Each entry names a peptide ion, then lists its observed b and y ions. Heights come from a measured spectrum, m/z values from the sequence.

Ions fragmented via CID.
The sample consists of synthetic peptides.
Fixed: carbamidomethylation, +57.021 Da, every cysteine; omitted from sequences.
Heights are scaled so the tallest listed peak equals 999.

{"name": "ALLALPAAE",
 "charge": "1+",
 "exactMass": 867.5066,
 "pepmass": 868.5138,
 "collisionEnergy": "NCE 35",
 "productMz": [298.213, 369.250, 387.187, 482.334, 500.271, 571.309, 579.386, 650.424, 684.393, 721.461, 797.477],
 "rel_int": [20, 140, 999, 300, 140, 80, 70, 180, 80, 859, 20],
 "label": ["b3+", "b4+", "y4+", "b5+", "y5+", "y6+", "b6+", "b7+", "y7+", "b8+", "y8+"]}

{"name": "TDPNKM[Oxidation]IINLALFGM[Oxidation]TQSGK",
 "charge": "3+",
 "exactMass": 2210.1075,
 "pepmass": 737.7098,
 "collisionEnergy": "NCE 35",
 "productMz": [291.166, 314.135, 419.225, 428.178, 436.203, 465.242, 492.745, 520.273, 522.263, 528.263, 556.273, 578.805, 584.805, 614.324, 641.827, 667.308, 670.866, 698.369, 703.308, 724.329, 744.400, 754.911, 772.911, 816.392, 828.428, 846.428, 871.398, 892.476, 896.952, 929.476, 949.497, 960.982, 984.482, 998.024, 1004.498, 1033.008, 1043.519, 1055.519, 1156.603, 1168.603, 1227.640, 1282.646, 1340.724],
 "rel_int": [120, 20, 70, 30, 50, 20, 110, 90, 100, 40, 40, 200, 40, 999, 90, 210, 609, 70, 90, 679, 100, 40, 130, 50, 50, 200, 589, 50, 320, 90, 60, 849, 400, 50, 460, 130, 50, 110, 30, 10, 60, 20, 40],
 "label": ["y3+", "b3+", "y4+", "b4+", "y8++", "b8++", "y9++", "y5+", "b9++", "y10++", "b5+", "b10++", "y11++", "b11++", "y12++", "y6+", "b12++", "y13++", "b6+", "y7+", "b13++", "y14++", "b14++", "b7+", "y15++", "b15++", "y8+", "y16++", "b16++", "b8+", "y17++", "b17++", "y9+", "y18++", "b18++", "b19++", "b9+", "y10+", "b10+", "y11+", "b11+", "y12+", "b12+"]}

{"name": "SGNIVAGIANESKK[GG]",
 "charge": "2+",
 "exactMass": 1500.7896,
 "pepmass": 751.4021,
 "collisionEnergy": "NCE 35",
 "productMz": [259.104, 261.156, 372.188, 389.251, 452.248, 471.256, 476.283, 480.759, 542.293, 565.812, 599.315, 605.325, 622.354, 679.375, 712.399, 719.368, 783.436, 790.405, 897.479, 903.489, 960.511, 1026.521, 1031.548, 1113.553, 1130.616, 1241.648, 1243.700],
 "rel_int": [90, 120, 170, 80, 10, 180, 200, 30, 190, 40, 90, 110, 50, 40, 250, 380, 140, 949, 40, 200, 999, 110, 979, 90, 450, 160, 50],
 "label": ["b3+", "y1+", "b4+", "y2+", "y7++", "b5+", "y3+", "y8++", "b6+", "y10++", "b7+", "y4+", "y11++", "y12++", "b8+", "y5+", "b9+", "y6+", "b10+", "y7+", "y8+", "b11+", "y9+", "b12+", "y10+", "b13+", "y11+"]}

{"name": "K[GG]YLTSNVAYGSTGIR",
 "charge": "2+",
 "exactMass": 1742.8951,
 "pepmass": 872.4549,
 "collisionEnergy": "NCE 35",
 "productMz": [345.224, 406.208, 412.717, 446.272, 462.251, 519.293, 533.304, 577.796, 590.326, 620.340, 649.822, 707.372, 728.857, 751.386, 753.389, 785.399, 821.415, 824.426, 920.484, 923.495, 991.521, 1037.537, 1124.569, 1154.584, 1211.605, 1225.617, 1298.638, 1338.701, 1399.685, 1501.765, 1569.791],
 "rel_int": [70, 210, 20, 90, 60, 529, 140, 10, 739, 220, 20, 140, 10, 20, 689, 30, 120, 999, 420, 250, 310, 300, 599, 380, 70, 989, 70, 829, 50, 40, 80],
 "label": ["y3+", "b2+", "y8++", "y4+", "y9++", "b3+", "y5+", "b9++", "y6+", "b4+", "b11++", "b5+", "b13++", "y14++", "y7+", "b14++", "b6+", "y8+", "b7+", "y9+", "b8+", "y10+", "y11+", "b9+", "b10+", "y12+", "b11+", "y13+", "b12+", "y14+", "b14+"]}

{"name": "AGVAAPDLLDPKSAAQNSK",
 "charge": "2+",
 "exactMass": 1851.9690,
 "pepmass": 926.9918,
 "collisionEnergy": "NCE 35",
 "productMz": [299.171, 348.188, 370.208, 465.754, 467.261, 476.246, 547.283, 579.809, 582.288, 618.321, 636.351, 653.854, 689.372, 695.372, 705.353, 742.391, 753.402, 777.910, 808.456, 810.423, 813.428, 833.448, 853.939, 862.963, 891.473, 930.500, 1045.527, 1148.631, 1158.611, 1235.663, 1271.695, 1306.700, 1377.737, 1386.722, 1483.775, 1505.796, 1554.812, 1619.839, 1625.849],
 "rel_int": [40, 40, 140, 20, 10, 40, 120, 20, 50, 100, 50, 20, 10, 180, 350, 959, 50, 360, 300, 30, 220, 60, 70, 150, 60, 509, 470, 50, 240, 40, 210, 50, 50, 50, 999, 60, 80, 30, 20],
 "label": ["b4+", "y3+", "b5+", "y9++", "b6+", "y4+", "y5+", "y11++", "b7+", "y6+", "y12++", "b14++", "b15++", "b8+", "y7+", "y14++", "b16++", "y15++", "b9+", "b17++", "y16++", "y8+", "b18++", "y17++", "y18++", "y9+", "y10+", "b12+", "y11+", "b13+", "y12+", "b14+", "b15+", "y13+", "y14+", "b16+", "y15+", "b17+", "y16+"]}

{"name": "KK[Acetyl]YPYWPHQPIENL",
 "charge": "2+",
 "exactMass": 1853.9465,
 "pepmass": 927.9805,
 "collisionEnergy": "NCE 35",
 "productMz": [299.208, 375.187, 425.725, 462.271, 474.251, 488.271, 559.324, 567.291, 571.793, 585.324, 635.822, 648.822, 684.348, 697.349, 713.383, 722.387, 740.890, 778.880, 805.412, 850.442, 862.433, 863.933, 908.466, 947.495, 1005.519, 1133.574, 1142.578, 1270.637, 1296.637, 1393.690, 1480.774, 1556.753],
 "rel_int": [130, 10, 10, 470, 20, 20, 20, 20, 20, 450, 60, 60, 20, 30, 120, 190, 230, 80, 420, 110, 410, 60, 999, 969, 20, 290, 250, 969, 40, 919, 100, 450],
 "label": ["b2+", "y3+", "y7++", "b3+", "y8++", "y4+", "b4+", "y9++", "b8++", "y5+", "b9++", "y10++", "b10++", "y11++", "y6+", "b5+", "b11++", "y12++", "b12++", "y7+", "b13++", "y13++", "b6+", "y8+", "b7+", "y9+", "b8+", "b9+", "y10+", "y11+", "b11+", "y12+"]}

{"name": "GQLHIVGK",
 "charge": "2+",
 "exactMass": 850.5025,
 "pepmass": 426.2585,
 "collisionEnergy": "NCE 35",
 "productMz": [147.113, 186.087, 204.134, 277.176, 299.171, 303.203, 333.719, 397.748, 416.287, 436.230, 549.314, 553.346, 648.383, 666.430, 705.404],
 "rel_int": [40, 559, 280, 30, 120, 300, 270, 50, 290, 120, 240, 729, 559, 999, 170],
 "label": ["y1+", "b2+", "y2+", "y5++", "b3+", "y3+", "y6++", "y7++", "y4+", "b4+", "b5+", "y5+", "b6+", "y6+", "b7+"]}

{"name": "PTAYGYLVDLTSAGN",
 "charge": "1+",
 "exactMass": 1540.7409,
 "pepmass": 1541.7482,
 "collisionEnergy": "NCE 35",
 "productMz": [653.293, 766.377, 776.378, 865.445, 889.463, 980.472, 1052.526, 1093.556, 1109.547, 1194.604, 1272.611, 1281.636, 1343.648, 1352.673, 1409.695],
 "rel_int": [156, 468, 42, 728, 94, 999, 52, 759, 73, 666, 114, 239, 62, 749, 562],
 "label": ["b6+", "b7+", "y8+", "b8+", "y9+", "b9+", "y10+", "b10+", "y11+", "b11+", "y12+", "b12+", "y13+", "b13+", "b14+"]}

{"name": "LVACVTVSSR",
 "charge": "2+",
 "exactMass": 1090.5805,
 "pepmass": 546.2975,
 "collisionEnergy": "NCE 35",
 "productMz": [175.119, 213.160, 262.151, 284.197, 349.183, 404.703, 440.221, 444.228, 448.251, 489.755, 549.299, 644.344, 648.367, 743.412, 808.398, 830.444, 879.435, 917.476, 978.504],
 "rel_int": [40, 180, 90, 80, 250, 30, 250, 120, 130, 30, 20, 80, 200, 90, 240, 70, 999, 10, 20],
 "label": ["y1+", "b2+", "y2+", "b3+", "y3+", "y7++", "y8++", "b4+", "y4+", "y9++", "y5+", "b6+", "y6+", "b7+", "y7+", "b8+", "y8+", "b9+", "y9+"]}

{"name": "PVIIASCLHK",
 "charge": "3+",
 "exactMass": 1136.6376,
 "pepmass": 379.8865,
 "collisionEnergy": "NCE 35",
 "productMz": [147.113, 197.128, 199.132, 279.147, 284.172, 310.213, 322.663, 358.181, 397.256, 414.723, 423.297, 471.266, 494.334, 496.273, 520.800, 557.286, 581.366, 644.318, 715.356, 828.440],
 "rel_int": [50, 190, 130, 30, 40, 70, 100, 90, 70, 200, 90, 999, 80, 130, 190, 80, 10, 120, 240, 50],
 "label": ["y1+", "b2+", "y3++", "y4++", "y2+", "b3+", "y5++", "y6++", "y3+", "y7++", "b4+", "y8++", "b5+", "b9++", "y9++", "y4+", "b6+", "y5+", "y6+", "y7+"]}